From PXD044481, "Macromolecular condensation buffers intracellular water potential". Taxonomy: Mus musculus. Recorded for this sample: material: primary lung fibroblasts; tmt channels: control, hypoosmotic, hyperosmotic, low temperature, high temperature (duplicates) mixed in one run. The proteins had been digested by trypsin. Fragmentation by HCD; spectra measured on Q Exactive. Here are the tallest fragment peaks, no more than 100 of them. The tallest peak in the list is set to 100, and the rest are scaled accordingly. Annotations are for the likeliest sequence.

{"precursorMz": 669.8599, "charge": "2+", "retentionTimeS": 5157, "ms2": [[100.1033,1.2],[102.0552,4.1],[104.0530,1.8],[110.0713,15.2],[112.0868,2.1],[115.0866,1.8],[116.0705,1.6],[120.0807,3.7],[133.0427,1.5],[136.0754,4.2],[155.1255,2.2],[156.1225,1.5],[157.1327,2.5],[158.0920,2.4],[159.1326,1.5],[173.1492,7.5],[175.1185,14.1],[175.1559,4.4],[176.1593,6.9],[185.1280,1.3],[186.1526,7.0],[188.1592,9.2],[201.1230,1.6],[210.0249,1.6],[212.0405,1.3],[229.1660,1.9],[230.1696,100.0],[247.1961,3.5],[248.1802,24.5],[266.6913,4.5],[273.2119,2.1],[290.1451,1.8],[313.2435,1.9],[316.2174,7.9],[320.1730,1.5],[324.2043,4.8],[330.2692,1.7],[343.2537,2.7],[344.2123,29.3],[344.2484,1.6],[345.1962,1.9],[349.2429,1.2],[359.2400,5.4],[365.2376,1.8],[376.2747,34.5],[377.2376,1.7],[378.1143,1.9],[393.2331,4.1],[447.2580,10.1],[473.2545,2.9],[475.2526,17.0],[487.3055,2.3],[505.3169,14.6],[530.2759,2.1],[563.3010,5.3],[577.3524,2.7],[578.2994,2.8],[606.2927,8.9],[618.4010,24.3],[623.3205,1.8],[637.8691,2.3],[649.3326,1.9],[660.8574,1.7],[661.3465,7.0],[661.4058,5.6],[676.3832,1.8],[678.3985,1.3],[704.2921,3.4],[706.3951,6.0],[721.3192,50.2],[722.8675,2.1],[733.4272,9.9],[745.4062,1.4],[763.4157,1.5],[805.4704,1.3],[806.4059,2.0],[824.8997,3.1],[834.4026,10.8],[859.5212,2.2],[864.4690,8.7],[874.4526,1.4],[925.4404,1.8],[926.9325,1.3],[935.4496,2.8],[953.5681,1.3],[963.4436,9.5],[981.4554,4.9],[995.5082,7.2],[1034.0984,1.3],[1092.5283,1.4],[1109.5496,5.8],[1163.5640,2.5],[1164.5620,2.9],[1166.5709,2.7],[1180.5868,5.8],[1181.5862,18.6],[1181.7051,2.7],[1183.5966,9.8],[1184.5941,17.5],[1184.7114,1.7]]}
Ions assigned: 376.2747 y1 +K[TMT6plex]; 505.3169 y2 +E; 618.4010 y3 +I; 733.4272 y4 +D; 864.4690 y5 +M; 995.5082 y6 +M; 344.2123 b1 +[TMT6plex]-N; 475.2526 b2 +M; 606.2927 b3 +M; 721.3192 b4 +D; 834.4026 b5 +I; 963.4436 b6 +E; 487.3055 y2-H2O; 704.2921 b4-NH3; 316.2174 a1; 447.2580 a2; 578.2994 a3; 806.4059 a5; 935.4496 a6; 660.8574 p-H2O(2+); 661.3465 p-NH3(2+); 378.1143 internal MMD; 102.0552 Imm-E; 104.0530 Imm-M; 230.1696 intact tag
Assignment: [TMT6plex]-NMMDIEK[TMT6plex] (prob. 0.99)
Modified residues: a TMT 6/10/11-plex tag on the N-terminus and a TMT 6/10/11-plex tag on K7
Chemical formula: C51[13C]8H101N11[15N]2O17S2
Calculated monoisotopic mass: 1337.7089 Da
Explained intensity: 56%
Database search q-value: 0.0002
Source protein: Solute carrier family 12 member 4 (Slc12a4, Q9JIS8)
Residues: 751-757
Species: Mus musculus
Precursor neutral mass: 1337.705 Da
Order taken from the database: none